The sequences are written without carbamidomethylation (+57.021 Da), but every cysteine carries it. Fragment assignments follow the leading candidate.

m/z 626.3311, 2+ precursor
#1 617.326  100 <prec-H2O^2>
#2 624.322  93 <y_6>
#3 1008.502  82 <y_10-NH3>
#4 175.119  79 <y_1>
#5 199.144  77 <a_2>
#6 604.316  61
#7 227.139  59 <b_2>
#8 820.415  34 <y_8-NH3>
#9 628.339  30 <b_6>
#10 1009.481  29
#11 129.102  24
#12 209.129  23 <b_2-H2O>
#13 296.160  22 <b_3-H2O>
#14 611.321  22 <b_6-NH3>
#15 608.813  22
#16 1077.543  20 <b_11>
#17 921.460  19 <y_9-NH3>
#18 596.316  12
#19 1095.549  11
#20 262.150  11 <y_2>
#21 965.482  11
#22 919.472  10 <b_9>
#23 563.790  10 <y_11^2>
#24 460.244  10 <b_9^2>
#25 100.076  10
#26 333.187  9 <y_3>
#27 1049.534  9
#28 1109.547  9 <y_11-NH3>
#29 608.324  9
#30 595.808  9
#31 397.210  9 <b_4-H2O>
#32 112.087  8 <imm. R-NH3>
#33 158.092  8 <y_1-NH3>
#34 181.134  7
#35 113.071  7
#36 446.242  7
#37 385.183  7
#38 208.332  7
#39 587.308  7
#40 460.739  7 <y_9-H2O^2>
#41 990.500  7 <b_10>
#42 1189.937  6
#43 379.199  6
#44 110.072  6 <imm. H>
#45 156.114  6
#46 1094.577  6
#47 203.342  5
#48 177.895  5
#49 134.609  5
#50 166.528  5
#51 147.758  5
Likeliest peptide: [Delta:H(2)C(2)]-VTSTGRPGHASR [85%]
Theoretical neutral mass: 1250.6480 Da | Error: -0.3 ppm | Intensity explained: 72% | Bond coverage: 6 of 11 | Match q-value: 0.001

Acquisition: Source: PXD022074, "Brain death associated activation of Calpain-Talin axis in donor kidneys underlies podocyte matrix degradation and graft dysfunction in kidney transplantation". Source species: Homo sapiens. The sample: run type: fraction series; material: kidney cortex biopsy, pooled; fraction: gel slice 15. Proteins were proteolysed with trypsin. Measured on Q Exactive HF.